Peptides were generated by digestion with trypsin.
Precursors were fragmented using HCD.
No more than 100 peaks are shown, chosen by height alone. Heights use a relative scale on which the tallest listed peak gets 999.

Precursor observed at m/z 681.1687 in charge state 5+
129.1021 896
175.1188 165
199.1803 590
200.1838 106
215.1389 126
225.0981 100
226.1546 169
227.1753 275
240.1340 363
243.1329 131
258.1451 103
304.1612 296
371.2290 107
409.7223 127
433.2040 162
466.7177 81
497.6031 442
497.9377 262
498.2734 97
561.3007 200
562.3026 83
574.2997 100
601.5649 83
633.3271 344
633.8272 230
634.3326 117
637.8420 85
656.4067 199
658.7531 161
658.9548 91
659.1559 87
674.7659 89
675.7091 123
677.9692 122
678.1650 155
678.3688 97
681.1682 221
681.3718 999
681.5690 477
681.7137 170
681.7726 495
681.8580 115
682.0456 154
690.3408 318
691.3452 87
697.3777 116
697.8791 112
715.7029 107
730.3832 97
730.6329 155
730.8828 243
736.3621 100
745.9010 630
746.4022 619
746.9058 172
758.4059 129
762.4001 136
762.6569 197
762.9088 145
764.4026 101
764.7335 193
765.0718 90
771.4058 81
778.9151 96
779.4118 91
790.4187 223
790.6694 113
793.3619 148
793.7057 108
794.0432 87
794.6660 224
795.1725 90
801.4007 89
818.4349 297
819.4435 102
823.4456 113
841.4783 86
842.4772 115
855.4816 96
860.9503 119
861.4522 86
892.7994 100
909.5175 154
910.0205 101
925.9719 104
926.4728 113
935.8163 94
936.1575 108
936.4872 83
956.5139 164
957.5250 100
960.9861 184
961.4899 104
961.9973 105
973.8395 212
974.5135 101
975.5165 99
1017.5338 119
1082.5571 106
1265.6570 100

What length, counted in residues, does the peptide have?
Residues: 28.

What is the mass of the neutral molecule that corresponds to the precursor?
3400.807 Da, where the mass equals 5 times (m/z − 1.00728).

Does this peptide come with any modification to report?
None to report.

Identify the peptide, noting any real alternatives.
{"LLEKIEEKQKELAETEPKFNSVKEKEER": 0.99}

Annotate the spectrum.
175.12 y1, 199.18 a2, 200.18 a2 M+1, 215.14 int LE-CO, 226.15 int PK, 227.18 b2, 240.13 int EK-H2O, 243.13 int LE, 258.15 int EK, 304.16 y2, 371.23 int LEK, 409.72 y6++, 433.20 y3, 497.60 y12+++, 497.94 y12+++ M+1, 498.27 y12+++ M+2, 561.30 y4, 562.30 y4 M+1, 574.30 y14+++, 633.33 y10++, 633.83 y10++ M+1, 634.33 y10++ M+2, 681.17 prec^5, 690.34 y5, 691.35 y5 M+1, 697.38 y11++, 697.88 y11++ M+1, 745.90 y12++, 746.40 y12++ M+1, 746.91 y12++ M+2, 764.40 y19+++, 764.73 y19+++ M+1, 765.07 y19+++ M+2, 818.43 y6, 819.44 y6 M+1, 841.48 b14++, 855.48 b7, 860.95 y14++, 861.45 y14++ M+1, 892.80 y22+++, 935.82 y23+++, 936.16 y23+++ M+1, 936.49 y23+++ M+2, 956.51 b16++, 960.99 y16++, 961.49 y16++ M+1, 962.00 y16++ M+2, 1017.53 y17++, 1265.66 y10

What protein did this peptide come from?
Structural maintenance of chromosomes protein 3 (SMC3, Q9UQE7), residues 333 to 360.

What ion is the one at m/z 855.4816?
Identity of m/z 855.4816: b7 - the first 7 residues (LLEKIEE), charge 1+.